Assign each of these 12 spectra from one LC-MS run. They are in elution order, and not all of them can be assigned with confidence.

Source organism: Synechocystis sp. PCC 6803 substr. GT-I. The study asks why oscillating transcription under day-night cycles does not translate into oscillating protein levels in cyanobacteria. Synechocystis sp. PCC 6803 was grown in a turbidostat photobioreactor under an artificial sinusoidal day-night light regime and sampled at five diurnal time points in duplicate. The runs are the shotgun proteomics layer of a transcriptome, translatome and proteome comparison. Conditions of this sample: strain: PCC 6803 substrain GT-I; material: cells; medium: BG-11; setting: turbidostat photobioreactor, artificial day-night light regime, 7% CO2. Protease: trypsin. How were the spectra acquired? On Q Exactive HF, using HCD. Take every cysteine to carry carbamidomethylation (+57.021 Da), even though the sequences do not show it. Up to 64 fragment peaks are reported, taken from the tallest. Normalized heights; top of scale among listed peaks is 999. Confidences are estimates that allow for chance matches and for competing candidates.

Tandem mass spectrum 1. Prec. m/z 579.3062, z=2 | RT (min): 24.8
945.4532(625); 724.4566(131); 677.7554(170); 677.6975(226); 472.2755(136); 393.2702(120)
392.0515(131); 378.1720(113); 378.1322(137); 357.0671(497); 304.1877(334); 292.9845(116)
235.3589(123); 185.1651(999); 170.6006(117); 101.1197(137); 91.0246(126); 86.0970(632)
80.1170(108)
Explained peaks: 472.2755 is y4; 945.4532 is y9; 185.1651 is a2; 86.0970 is immonium L/I
Candidate: VISGEEAPEVK
Confidence: 0.60
Also possible: another sequence or form (0.40)
Observed mass: 1156.598 Da

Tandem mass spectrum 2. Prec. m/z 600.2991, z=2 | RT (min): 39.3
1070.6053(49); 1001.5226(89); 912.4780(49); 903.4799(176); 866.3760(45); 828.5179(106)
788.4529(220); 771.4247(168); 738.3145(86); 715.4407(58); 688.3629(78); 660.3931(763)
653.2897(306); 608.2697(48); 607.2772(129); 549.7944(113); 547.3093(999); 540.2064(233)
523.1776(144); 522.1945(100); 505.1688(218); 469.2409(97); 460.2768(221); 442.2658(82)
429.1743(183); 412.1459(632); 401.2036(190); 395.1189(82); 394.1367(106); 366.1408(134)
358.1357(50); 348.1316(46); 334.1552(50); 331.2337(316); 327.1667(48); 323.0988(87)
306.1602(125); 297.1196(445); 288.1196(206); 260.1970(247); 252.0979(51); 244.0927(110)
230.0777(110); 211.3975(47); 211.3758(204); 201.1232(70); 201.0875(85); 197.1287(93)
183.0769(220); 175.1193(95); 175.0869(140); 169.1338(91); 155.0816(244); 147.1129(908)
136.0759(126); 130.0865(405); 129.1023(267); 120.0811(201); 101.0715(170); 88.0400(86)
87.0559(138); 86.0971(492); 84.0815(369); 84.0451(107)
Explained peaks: 147.1129 is y1 +K; 260.1970 is y2 +I; 331.2337 is y3 +A; 460.2768 is y4 +E; 547.3093 is y5 +S; 660.3931 is y6 +L; 788.4529 is y7 +Q; 903.4799 is y8 +D; 183.0769 is b2 +(pyro)-QA; 297.1196 is b3 +N; 412.1459 is b4 +D; 540.2064 is b5 +Q; 653.2897 is b6 +L; 129.1023 is y1-H2O; 130.0865 is y1-NH3; 442.2658 is y4-H2O; 771.4247 is y7-NH3; 394.1367 is b4-H2O; 395.1189 is b4-NH3; 522.1945 is b5-H2O; 523.1776 is b5-NH3; 84.0451 is a1; 155.0816 is a2; 201.0875 is int(EA); 201.1232 is int(LS); 230.0777 is int(ND); 244.0927 is int(DQ); 288.1196 is int(SEA); 358.1357 is int(NDQ); 401.2036 is int(LSEA); 429.1743 is int(ANDQ); 84.0815 is immonium K-NH3; 86.0971 is immonium L/I; 87.0559 is immonium N; 88.0400 is immonium D; 101.0715 is immonium Q
Candidate: (pyro)-QANDQLSEAIK
Confidence: 0.99
Formula: C50H82N14O20; Calculated monoisotopic mass: 1198.5830 Da; Backbone bonds with an ion: 9 of 10; Protein: Slr0619 protein (slr0619, Q55861); Protein positions: 97-107; Observed mass: 1198.584 Da

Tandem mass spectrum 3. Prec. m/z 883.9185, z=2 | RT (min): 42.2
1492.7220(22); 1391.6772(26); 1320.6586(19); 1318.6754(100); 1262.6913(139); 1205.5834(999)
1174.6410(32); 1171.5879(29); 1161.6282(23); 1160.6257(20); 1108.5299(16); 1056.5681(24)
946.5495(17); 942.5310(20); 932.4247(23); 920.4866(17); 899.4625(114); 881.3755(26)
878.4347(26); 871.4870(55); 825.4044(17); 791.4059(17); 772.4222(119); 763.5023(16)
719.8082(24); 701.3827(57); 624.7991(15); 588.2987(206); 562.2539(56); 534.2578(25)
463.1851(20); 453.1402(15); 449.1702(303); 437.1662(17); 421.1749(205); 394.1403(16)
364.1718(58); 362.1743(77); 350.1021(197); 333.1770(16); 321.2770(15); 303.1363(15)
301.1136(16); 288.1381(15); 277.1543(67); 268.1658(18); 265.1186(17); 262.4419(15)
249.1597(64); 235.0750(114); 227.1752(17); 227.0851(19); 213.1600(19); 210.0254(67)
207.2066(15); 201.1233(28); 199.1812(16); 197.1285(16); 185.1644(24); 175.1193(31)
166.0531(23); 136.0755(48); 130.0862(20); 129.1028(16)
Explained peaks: 175.1193 is y1 +R; 791.4059 is y7; 878.4347 is y8 +S; 1108.5299 is y10 +ET; 1205.5834 is y11 +P; 1318.6754 is y12 +I; 235.0750 is b2 +SM(ox); 350.1021 is b3 +D; 449.1702 is b4 +V; 562.2539 is b5 +I; 825.4044 is b8-CH4SO; 421.1749 is a4; 534.2578 is a5; 185.1644 is int(VI-CO); 201.1233 is int(TV); 213.1600 is int(VI)
Candidate: SM(ox)DVIPETSGMETVVR
Confidence: 0.99
Formula: C72H123N19O28S2; Calculated monoisotopic mass: 1765.8226 Da; Backbone bonds with an ion: 8 of 15; Protein: Sll0149 protein (sll0149, P74452); Protein positions: 97-112; Observed mass: 1765.822 Da

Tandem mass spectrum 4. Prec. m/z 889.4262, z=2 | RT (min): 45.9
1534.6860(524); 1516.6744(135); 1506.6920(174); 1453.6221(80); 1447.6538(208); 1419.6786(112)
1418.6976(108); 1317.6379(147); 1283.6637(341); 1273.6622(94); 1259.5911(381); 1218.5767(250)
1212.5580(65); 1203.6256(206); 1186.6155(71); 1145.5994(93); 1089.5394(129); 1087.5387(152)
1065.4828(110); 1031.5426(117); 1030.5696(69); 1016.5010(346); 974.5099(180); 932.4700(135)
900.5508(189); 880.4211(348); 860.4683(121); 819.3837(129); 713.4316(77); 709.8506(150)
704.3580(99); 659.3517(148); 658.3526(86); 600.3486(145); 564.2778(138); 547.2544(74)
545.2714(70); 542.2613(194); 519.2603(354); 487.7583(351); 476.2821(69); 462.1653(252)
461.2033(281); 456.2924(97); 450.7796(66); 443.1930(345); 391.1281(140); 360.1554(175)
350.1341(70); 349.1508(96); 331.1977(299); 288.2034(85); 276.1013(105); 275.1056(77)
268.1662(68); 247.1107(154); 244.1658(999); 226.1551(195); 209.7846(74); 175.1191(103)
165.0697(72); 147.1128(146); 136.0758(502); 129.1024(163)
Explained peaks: 175.1191 is y1 +R; 456.2924 is y4 +PIA; 600.3486 is y6 +GS; 713.4316 is y7 +I; 860.4683 is y8 +M(ox); 1030.5696 is y10 +AV; 1145.5994 is y11 +D; 1273.6622 is y13 +GA; 880.4211 is parent-H2O²⁺
Candidate: CIACGADAVM(ox)IGSPIAR
Confidence: 0.90
Formula: C72H124N22O24S3; Calculated monoisotopic mass: 1776.8321 Da; Backbone bonds with an ion: 8 of 16; Protein: IMP dehydrogenase subunit (guaB, P73853); Protein positions: 273-289; Observed mass: 1776.838 Da

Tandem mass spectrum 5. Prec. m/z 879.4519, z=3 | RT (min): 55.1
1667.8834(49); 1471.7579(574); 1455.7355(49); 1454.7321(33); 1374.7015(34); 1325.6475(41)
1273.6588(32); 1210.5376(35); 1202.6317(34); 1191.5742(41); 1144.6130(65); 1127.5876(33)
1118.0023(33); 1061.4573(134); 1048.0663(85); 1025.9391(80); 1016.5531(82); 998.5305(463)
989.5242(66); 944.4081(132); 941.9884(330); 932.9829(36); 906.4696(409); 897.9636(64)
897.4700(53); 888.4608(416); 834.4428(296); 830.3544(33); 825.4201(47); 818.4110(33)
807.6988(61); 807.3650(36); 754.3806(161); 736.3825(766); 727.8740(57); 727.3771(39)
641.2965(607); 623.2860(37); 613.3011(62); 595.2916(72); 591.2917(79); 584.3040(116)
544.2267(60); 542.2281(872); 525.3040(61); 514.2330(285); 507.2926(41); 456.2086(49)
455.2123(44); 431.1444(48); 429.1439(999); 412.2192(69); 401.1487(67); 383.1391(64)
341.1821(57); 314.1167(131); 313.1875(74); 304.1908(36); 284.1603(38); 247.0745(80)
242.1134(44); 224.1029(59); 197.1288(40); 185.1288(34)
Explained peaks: 591.2917 is y5; 888.4608 is y8 +PSI; 1016.5531 is y9 +K; 1144.6130 is y10 +Q; 1273.6588 is y11 +E; 1374.7015 is y12 +T; 1471.7579 is y13 +P; 736.3825 is y13²⁺; 1667.8834 is y15 +PV; 834.4428 is y15²⁺; 906.4696 is y17²⁺ +GS; 941.9884 is y18²⁺ +A; 998.5305 is y19²⁺ +L; 1048.0663 is y20²⁺ +V; 314.1167 is b3 +(pyro)-QAM; 429.1439 is b4 +D; 542.2281 is b5 +L; 641.2965 is b6 +V; 754.3806 is b7 +L; 825.4201 is b8 +A; 1127.5876 is y10-NH3; 1454.7321 is y13-NH3; 727.3771 is y13-H2O²⁺; 727.8740 is y13-NH3²⁺; 897.4700 is y17-H2O²⁺; 897.9636 is y17-NH3²⁺; 932.9829 is y18-H2O²⁺; 989.5242 is y19-H2O²⁺; 623.2860 is b6-H2O; 401.1487 is a4; 514.2330 is a5; 613.3011 is a6; 185.1288 is int(LA); 197.1288 is int(PV); 224.1029 is int(GSP-H2O); 242.1134 is int(GSP); 247.0745 is int(MD); 284.1603 is int(SPV); 313.1875 is int(KPS); 341.1821 is int(GSPV); 456.2086 is int(PTEQ); 584.3040 is int(PTEQK); 1455.7355 is y13-NH3 13C
Candidate: (pyro)-QAMDLVLAGSPVPTEQKPSIGCNIK
Confidence: 0.99
Formula: C114H190N30O37S2; Calculated monoisotopic mass: 2635.3350 Da; Backbone bonds with an ion: 14 of 24; Protein: Sll1289 protein (sll1289, P73178); Protein positions: 158-182; Observed mass: 2635.334 Da

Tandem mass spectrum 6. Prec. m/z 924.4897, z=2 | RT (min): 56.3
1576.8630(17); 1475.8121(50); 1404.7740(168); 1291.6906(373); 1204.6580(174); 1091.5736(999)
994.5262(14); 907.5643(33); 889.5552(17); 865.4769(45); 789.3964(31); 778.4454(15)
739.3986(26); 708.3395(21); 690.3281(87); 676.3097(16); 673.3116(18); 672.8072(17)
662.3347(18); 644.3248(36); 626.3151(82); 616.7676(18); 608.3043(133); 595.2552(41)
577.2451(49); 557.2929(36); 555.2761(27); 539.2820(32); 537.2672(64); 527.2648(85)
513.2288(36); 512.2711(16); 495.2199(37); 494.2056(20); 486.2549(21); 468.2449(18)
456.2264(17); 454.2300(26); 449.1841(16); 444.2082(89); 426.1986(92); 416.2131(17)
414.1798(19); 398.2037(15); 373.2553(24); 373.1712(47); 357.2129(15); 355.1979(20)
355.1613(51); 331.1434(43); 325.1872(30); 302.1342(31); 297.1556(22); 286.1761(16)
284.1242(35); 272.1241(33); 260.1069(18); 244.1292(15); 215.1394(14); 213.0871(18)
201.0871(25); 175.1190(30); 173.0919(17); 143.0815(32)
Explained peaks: 175.1190 is y1 +R; 373.2553 is y3 +VV; 778.4454 is y6 +YIE; 865.4769 is y7 +S; 994.5262 is y8 +E; 1091.5736 is y9 +P; 1204.6580 is y10 +L; 1291.6906 is y11 +S; 1404.7740 is y12 +L; 1475.8121 is y13 +A; 1576.8630 is y14 +T; 143.0815 is b2 +AA; 272.1241 is b3 +E; 373.1712 is b4 +T; 444.2082 is b5 +A; 557.2929 is b6 +L; 644.3248 is b7 +S; 355.1613 is b4-H2O; 426.1986 is b5-H2O; 539.2820 is b6-H2O; 626.3151 is b7-H2O; 739.3986 is b8-H2O; 244.1292 is a3; 416.2131 is a5; 173.0919 is int(TA); 201.0871 is int(AE); 284.1242 is int(AET-H2O); 286.1761 is int(TAL); 302.1342 is int(AET)
Candidate: AAETALSLPESYIEVVR
Confidence: 0.99
Formula: C82H134N20O28; Calculated monoisotopic mass: 1846.9676 Da; Backbone bonds with an ion: 12 of 16; Protein: Aspartate aminotransferase (aspC, Q55679); Protein positions: 283-299; Observed mass: 1846.965 Da

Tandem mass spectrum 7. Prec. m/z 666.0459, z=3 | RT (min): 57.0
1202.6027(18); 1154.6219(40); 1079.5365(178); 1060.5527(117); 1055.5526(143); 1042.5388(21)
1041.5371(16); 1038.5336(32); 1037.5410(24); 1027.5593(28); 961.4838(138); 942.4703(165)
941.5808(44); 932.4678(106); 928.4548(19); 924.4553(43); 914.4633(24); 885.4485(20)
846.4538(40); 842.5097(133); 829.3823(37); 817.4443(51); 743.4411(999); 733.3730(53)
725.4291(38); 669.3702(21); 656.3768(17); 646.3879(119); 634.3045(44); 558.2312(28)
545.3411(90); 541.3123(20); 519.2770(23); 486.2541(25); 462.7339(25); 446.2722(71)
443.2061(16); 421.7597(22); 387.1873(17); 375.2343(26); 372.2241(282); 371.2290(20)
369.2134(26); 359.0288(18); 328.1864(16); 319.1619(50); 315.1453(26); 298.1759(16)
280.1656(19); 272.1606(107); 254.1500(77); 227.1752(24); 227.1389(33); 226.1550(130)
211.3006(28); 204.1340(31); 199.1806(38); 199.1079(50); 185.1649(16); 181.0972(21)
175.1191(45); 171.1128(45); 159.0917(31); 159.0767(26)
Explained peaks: 175.1191 is y1 +R; 375.2343 is y3 +VT; 446.2722 is y4 +A; 545.3411 is y5 +V; 646.3879 is y6 +T; 743.4411 is y7 +P; 372.2241 is y7²⁺; 842.5097 is y8 +V; 421.7597 is y8²⁺; 941.5808 is y9 +V; 227.1752 is b2 +II; 541.3123 is b4 +WQ; 669.3702 is b5 +Q; 885.4485 is b7 +DT; 942.4703 is b8 +G; 1055.5526 is b9 +L; 1154.6219 is b10 +V; 725.4291 is y7-H2O; 924.4553 is b8-H2O; 1037.5410 is b9-H2O; 1038.5336 is b9-NH3; 199.1806 is a2; 1027.5593 is a9; 159.0767 is int(TG); 171.1128 is int(GL); 181.0972 is int(PT-H2O); 199.1079 is int(PT); 254.1500 is int(TGL-H2O); 272.1606 is int(TGL); 280.1656 is int(VPT-H2O); 298.1759 is int(VPT); 315.1453 is int(WQ); 369.2134 is int(PTVA); 371.2290 is int(TGLV); 387.1873 is int(DTGL); 443.2061 is int(WQQ); 558.2312 is int(WQQD); 159.0917 is immonium W
Candidate: IIWQQDTGLVVPTVAVTR
Confidence: 0.99
Formula: C91H150N24O26; Calculated monoisotopic mass: 1995.1153 Da; Backbone bonds with an ion: 13 of 17; Protein: Sll1053 protein (sll1053, P72647); Protein positions: 424-441; Observed mass: 1995.116 Da

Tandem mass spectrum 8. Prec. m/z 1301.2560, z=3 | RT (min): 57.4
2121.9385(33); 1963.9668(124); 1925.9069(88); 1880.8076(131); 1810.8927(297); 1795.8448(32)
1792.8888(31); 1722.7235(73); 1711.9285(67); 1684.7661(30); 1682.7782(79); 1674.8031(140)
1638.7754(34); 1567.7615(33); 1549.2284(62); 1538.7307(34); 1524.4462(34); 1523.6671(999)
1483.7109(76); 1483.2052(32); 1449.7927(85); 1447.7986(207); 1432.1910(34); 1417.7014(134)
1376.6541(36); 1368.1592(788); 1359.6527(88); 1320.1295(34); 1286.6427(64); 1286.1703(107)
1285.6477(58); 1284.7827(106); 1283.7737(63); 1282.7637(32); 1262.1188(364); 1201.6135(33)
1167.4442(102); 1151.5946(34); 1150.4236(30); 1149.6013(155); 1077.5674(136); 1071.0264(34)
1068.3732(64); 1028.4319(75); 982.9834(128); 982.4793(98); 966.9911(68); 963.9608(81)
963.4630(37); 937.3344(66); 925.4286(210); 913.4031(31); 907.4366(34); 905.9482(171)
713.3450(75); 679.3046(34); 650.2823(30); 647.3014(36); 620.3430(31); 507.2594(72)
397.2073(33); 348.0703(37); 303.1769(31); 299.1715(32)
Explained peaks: 507.2594 is y4; 620.3430 is y5 +I; 1149.6013 is y10; 1810.8927 is y15; 905.9482 is y15²⁺; 1925.9069 is y16 +D; 963.4630 is y16²⁺; 1262.1188 is y22²⁺; 1368.1592 is y24²⁺ +PD; 1417.7014 is y25²⁺ +V; 1483.2052 is y26²⁺ +M; 299.1715 is b3 +AIN; 937.3344 is b8; 1068.3732 is b9 +M; 1167.4442 is b10 +V; 1792.8888 is y15-H2O; 1359.6527 is y24-NH3²⁺; 1150.4236 is b10-NH3; 1523.6671 is b27-H2O²⁺; 963.9608 is y16²⁺ 13C; 1483.7109 is y26²⁺ 13C
Candidate: AINESDM(ox)CMVPDPNTATIDPFCKEPTLSMICSIK
Confidence: 0.85
Also possible: another sequence or form (0.15)
Formula: C163H265N41O57S6; Calculated monoisotopic mass: 3900.7422 Da; Backbone bonds with an ion: 10 of 33; Protein: Glutamine synthetase (glnA, P77961); Protein positions: 62-95; Observed mass: 3900.746 Da

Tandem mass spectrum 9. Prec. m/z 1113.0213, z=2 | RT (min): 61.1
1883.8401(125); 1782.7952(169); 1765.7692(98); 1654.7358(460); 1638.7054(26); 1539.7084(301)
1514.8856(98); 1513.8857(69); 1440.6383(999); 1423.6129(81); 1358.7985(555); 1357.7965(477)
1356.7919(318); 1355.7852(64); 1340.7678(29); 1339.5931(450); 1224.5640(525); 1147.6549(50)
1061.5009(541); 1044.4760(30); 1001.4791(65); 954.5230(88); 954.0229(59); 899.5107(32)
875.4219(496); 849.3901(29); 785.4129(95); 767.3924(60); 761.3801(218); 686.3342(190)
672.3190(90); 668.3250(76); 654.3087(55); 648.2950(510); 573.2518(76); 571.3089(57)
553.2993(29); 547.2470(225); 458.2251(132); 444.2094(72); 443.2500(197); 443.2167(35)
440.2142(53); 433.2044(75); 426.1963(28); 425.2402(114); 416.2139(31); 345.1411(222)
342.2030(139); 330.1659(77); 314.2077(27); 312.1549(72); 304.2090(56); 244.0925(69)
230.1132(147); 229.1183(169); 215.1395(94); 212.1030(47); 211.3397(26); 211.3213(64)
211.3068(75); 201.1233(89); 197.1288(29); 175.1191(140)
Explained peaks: 175.1191 is y1 +R; 433.2044 is y3 +EE; 547.2470 is y4 +N; 648.2950 is y5 +T; 761.3801 is y6 +L; 875.4219 is y7 +N; 1061.5009 is y8 +W; 1224.5640 is y9 +Y; 1339.5931 is y10 +D; 1440.6383 is y11 +T; 1539.7084 is y12 +V; 1654.7358 is y13 +D; 1782.7952 is y14 +Q; 1883.8401 is y15 +T; 229.1183 is b2 +LD; 342.2030 is b3 +I; 443.2500 is b4 +T; 571.3089 is b5 +Q; 686.3342 is b6 +D; 1001.4791 is b9 +VTD; 1044.4760 is y8-NH3; 1423.6129 is y11-NH3; 1765.7692 is y14-NH3; 425.2402 is b4-H2O; 553.2993 is b5-H2O; 668.3250 is b6-H2O; 767.3924 is b7-H2O; 201.1233 is a2; 314.2077 is a3; 197.1288 is int(IT-H2O); 212.1030 is int(TQ-H2O); 215.1395 is int(IT); 230.1132 is int(TQ); 244.0925 is int(QD); 312.1549 is int(DIT-H2O); 330.1659 is int(DIT); 345.1411 is int(TQD); 444.2094 is int(TQDV); 458.2251 is int(DITQ)
Candidate: LDITQDVTDYWNLTNEER
Confidence: 0.99
Formula: C96H145N25O36; Calculated monoisotopic mass: 2224.0284 Da; Backbone bonds with an ion: 15 of 17; Protein: Ribonucleoside-diphosphate reductase subunit beta (slr0591, P74732); Protein positions: 67-84; Observed mass: 2224.028 Da

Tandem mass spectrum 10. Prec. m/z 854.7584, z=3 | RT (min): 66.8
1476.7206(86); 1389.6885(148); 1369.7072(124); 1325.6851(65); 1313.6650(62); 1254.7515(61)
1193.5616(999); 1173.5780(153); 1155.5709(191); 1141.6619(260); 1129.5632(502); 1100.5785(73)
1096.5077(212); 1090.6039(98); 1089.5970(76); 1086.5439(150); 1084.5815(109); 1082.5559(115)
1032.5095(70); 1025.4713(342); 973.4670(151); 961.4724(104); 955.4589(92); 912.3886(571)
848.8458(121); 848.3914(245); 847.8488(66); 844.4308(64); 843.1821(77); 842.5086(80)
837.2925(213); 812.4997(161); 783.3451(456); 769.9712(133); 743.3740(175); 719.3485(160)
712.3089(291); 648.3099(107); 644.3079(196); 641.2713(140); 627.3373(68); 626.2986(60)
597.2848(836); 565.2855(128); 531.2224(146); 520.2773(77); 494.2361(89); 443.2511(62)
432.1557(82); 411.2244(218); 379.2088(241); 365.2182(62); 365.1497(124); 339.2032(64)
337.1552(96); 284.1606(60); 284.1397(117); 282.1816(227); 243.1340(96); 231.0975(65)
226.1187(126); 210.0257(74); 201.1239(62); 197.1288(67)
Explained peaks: 379.2088 is y3 +GFR; 494.2361 is y4 +D; 641.2713 is y5 +M(ox); 712.3089 is y6 +A; 783.3451 is y7 +A; 912.3886 is y8 +E; 1025.4713 is y9 +I; 1096.5077 is y10 +A; 1193.5616 is y11 +P; 597.2848 is y11²⁺; 1389.6885 is y13 +PV; 1476.7206 is y14 +S; 432.1557 is b5; 531.2224 is b6 +V; 644.3079 is b7 +I; 743.3740 is b8 +V; 844.4308 is b9 +T; 973.4670 is b10 +E; 1086.5439 is b11 +I; 1173.5780 is b12 +S; 1369.7072 is b14 +PV; 648.3099 is y6-CH4SO; 719.3485 is y7-CH4SO; 848.3914 is y8-CH4SO; 961.4724 is y9-CH4SO; 1032.5095 is y10-CH4SO; 1129.5632 is y11-CH4SO; 565.2855 is y11-CH4SO²⁺; 1325.6851 is y13-CH4SO; 626.2986 is b7-H2O; 955.4589 is b10-H2O; 1155.5709 is b12-H2O; 197.1288 is int(PV); 201.1239 is int(VT); 231.0975 is int(TE); 243.1340 is int(EI); 282.1816 is int(PAI); 284.1606 is int(SPV); 365.2182 is int(PVPA); 411.2244 is int(PAIE); 443.2511 is int(IVTE)
Candidate: GMGADVIVTEISPVPAIEAAM(ox)DGFR
Confidence: 0.99
Formula: C111H180N28O37S2; Calculated monoisotopic mass: 2561.2506 Da; Backbone bonds with an ion: 17 of 24; Protein: Adenosylhomocysteinase (ahcY, P74008); Protein positions: 235-259; Observed mass: 2561.253 Da

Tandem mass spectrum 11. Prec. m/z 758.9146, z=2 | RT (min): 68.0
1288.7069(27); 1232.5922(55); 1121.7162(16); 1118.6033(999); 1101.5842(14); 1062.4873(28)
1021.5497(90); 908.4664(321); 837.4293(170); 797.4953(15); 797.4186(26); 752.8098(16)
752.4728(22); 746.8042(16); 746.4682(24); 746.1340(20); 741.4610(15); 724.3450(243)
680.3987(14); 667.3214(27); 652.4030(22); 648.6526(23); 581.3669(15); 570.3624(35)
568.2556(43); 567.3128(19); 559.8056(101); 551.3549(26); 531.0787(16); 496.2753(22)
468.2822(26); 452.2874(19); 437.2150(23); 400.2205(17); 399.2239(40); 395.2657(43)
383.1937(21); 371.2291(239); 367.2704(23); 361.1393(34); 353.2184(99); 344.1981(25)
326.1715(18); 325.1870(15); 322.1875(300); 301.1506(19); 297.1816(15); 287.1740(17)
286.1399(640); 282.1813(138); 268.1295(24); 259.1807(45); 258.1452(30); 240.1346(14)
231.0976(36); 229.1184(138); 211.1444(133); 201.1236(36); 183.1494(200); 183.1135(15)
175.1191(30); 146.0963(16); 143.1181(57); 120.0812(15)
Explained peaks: 175.1191 is y1 +R; 322.1875 is y2 +F; 437.2150 is y3 +D; 568.2556 is y4 +M; 667.3214 is y5 +V; 724.3450 is y6 +G; 837.4293 is y7 +L; 908.4664 is y8 +A; 1021.5497 is y9 +I; 1118.6033 is y10 +P; 559.8056 is y10²⁺; 1288.7069 is y12 +GL; 229.1184 is b2 +LD; 286.1399 is b3 +G; 399.2239 is b4 +L; 496.2753 is b5 +P; 680.3987 is b7 +IA; 1101.5842 is y10-NH3; 268.1295 is b3-H2O; 201.1236 is a2; 258.1452 is a3; 371.2291 is a4; 468.2822 is a5; 652.4030 is a7; 183.1494 is int(LP-CO); 211.1444 is int(LP); 282.1813 is int(PIA); 383.1937 is int(DGLP); 395.2657 is int(LPIA); 452.2874 is int(PIALG); 551.3549 is int(PIALGV); 120.0812 is immonium F
Candidate: LDGLPIALGVMDFR
Confidence: 0.99
Formula: C69H113N17O19S; Calculated monoisotopic mass: 1515.8119 Da; Backbone bonds with an ion: 12 of 13; Protein: Acetyl-coenzyme A carboxylase carboxyl transferase subunit beta (accD, Q57417); Protein positions: 124-137; Observed mass: 1515.815 Da

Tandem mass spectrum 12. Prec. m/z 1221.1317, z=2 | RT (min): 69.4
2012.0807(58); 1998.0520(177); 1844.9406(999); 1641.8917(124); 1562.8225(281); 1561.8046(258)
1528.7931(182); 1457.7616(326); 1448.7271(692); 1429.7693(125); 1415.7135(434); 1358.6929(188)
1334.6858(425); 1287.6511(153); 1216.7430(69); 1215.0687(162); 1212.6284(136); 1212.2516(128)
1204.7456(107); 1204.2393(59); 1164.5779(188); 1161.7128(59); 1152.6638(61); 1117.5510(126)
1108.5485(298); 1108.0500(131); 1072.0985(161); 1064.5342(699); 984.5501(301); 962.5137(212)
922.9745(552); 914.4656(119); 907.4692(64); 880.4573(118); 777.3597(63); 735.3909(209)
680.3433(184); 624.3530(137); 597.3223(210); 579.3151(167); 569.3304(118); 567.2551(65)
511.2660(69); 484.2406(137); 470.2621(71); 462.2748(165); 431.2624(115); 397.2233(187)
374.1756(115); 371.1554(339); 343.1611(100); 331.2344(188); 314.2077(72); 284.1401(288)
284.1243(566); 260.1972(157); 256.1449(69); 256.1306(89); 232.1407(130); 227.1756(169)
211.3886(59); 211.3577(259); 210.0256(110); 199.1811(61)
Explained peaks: 260.1972 is y2 +LK; 331.2344 is y3 +A; 462.2748 is y4 +M; 735.3909 is y6 +CL; 962.5137 is y8 +NL; 1164.5779 is y10 +SD; 1334.6858 is y12 +LG; 1448.7271 is y13 +N; 1561.8046 is y14 +L; 1844.9406 is y16 +PW; 922.9745 is y16²⁺; 1064.5342 is y19²⁺ +PGE; 1108.0500 is y20²⁺ +S; 227.1756 is b2 +LL; 314.2077 is b3 +S; 597.3223 is b6 +PGE; 880.4573 is b8 +PW; 914.4656 is y16-NH3²⁺; 579.3151 is b6-H2O; 199.1811 is a2; 569.3304 is a6; 1212.6284 is parent-NH3²⁺; 256.1449 is int(PW-CO); 284.1243 is int(PGE); 284.1401 is int(PW); 343.1611 is int(DNL); 371.1554 is int(SPGE); 397.2233 is int(PWL); 511.2660 is int(PWLN); 567.2551 is int(PGEPW); 624.3530 is int(PWLNL); 680.3433 is int(PGEPWL); 1108.5485 is y20²⁺ 13C
Candidate: LLSPGEPWLNLGSDNLCLMALK
Confidence: 0.99
Formula: C109H177N27O32S2; Calculated monoisotopic mass: 2440.2494 Da; Backbone bonds with an ion: 12 of 21; Protein: Alpha-mannosidase (ams1, Q55528); Protein positions: 956-977; Observed mass: 2440.249 Da